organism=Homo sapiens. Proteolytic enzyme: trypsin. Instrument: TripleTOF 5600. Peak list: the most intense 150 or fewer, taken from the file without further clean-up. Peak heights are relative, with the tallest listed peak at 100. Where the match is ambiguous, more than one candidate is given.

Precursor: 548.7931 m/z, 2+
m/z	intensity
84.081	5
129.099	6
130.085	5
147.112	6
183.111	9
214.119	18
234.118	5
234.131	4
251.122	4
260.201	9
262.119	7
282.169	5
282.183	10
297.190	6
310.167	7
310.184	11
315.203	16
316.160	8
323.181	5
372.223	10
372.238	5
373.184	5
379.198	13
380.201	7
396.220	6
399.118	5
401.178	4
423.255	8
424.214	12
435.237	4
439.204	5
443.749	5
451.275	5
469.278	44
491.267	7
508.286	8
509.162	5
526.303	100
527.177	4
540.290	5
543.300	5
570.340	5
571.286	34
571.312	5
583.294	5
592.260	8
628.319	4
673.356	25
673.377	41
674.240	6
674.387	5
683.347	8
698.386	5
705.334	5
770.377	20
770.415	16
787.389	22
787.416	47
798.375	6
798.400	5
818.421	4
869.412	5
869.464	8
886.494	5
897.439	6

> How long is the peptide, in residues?
Peptide length = 11 residues.

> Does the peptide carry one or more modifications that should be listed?
Yes, it is modified: cyclisation to pyroglutamate on the N-terminus.

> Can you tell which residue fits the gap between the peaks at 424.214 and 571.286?
The gap amounts to 147.072; the matching residue is phenylalanine (F) at residue mass 147.068.

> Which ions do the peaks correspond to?
84.081 (imm(K-NH3)) | 130.085 (y1-NH3+) | 147.112 (y1+) | 183.111 (a2+) | 214.119 (internal VN) | 262.119 (internal NF) | 282.183 (a3+) | 315.203 (y3+) | 372.223 (y4+) | 424.214 (b4+) | 435.237 (y9-NH3++) | 443.749 (y9++) | 469.278 (y5+) | 526.303 (y6+) | 540.290 (precursor-NH3++) | 571.286 (b5+) | 628.319 (b6+) | 673.377 (y7+) | 770.377 (y8-NH3+) | 787.416 (y8+) | 869.464 (y9-NH3+) | 886.494 (y9+)

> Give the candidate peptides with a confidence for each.
[-17.0265]-QVVNFGPGPAK
Probability: 99%

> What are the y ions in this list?
y1, y3, y4, y5, y6, y7, y8 and y9.

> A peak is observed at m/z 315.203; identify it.
What appears at m/z 315.203 is y3+, namely the last 3 residues (PAK), charge 1+.

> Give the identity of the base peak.
The ion observed at m/z 526.303 is y6+. It represents the last 6 residues (GPGPAK), charge 1+.